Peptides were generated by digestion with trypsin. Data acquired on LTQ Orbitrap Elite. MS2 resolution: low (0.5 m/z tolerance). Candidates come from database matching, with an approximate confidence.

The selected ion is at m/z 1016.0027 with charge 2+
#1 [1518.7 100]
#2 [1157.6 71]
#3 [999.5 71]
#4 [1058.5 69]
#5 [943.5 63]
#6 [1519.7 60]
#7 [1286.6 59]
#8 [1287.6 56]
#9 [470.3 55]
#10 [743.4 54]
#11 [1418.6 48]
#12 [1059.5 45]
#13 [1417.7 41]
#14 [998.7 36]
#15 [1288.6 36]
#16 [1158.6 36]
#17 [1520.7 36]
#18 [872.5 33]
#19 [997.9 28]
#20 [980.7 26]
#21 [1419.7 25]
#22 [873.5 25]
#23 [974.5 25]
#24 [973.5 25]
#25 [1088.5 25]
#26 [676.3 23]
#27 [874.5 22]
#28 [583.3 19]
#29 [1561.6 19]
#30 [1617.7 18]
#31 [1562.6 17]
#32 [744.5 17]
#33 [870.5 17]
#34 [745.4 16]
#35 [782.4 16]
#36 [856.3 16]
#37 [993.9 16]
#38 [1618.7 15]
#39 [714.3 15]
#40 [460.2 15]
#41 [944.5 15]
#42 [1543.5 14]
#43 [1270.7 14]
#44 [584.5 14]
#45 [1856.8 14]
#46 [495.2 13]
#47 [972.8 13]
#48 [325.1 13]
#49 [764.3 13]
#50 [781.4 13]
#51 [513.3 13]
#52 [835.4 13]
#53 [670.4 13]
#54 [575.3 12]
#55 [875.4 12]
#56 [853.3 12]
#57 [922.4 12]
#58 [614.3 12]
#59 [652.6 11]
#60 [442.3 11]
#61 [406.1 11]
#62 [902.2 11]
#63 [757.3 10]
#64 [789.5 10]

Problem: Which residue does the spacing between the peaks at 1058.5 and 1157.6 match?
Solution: Taking the difference yields 99.1, in agreement with valine (V), residue mass 99.1.

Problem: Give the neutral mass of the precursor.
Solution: In daltons, 2029.991, from (m/z − 1.00728) × 2.

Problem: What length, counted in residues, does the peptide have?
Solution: 19 residues in total.

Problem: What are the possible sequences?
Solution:
1. APGSTVTMEVDAEC(+57.02)LPVVR [0.99]

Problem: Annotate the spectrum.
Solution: 470.3: y4 | 495.2: b6-H2O | 513.3: b6 | 583.3: y5 | 614.3: b7 | 743.4: y6 | 744.5: y6 13C | 745.4: b8 | 856.3: b9-H2O | 872.5: y7 | 943.5: y8 | 944.5: y8 13C | 973.5: b10 | 980.7: y18²⁺ | 1058.5: y9 | 1059.5: y9 13C | 1088.5: b11 | 1157.6: y10 | 1158.6: y10 13C | 1286.6: y11 | 1287.6: y11 13C | 1417.7: y12 | 1518.7: y13 | 1519.7: y13 13C | 1561.6: b15 | 1562.6: b15 13C | 1617.7: y14 | 1618.7: y14 13C | 1856.8: b18

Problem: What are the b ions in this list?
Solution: b6, b7, b8, b10, b11, b15 and b18.

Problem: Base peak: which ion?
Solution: You are looking at y13 at m/z 1518.7, which corresponds to the last 13 residues (TMEVDAECLPVVR), charge 1+.

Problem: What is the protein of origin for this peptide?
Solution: Galectin-3-binding protein (CANT1, A0A8C0RWJ2), residues 567 to 585.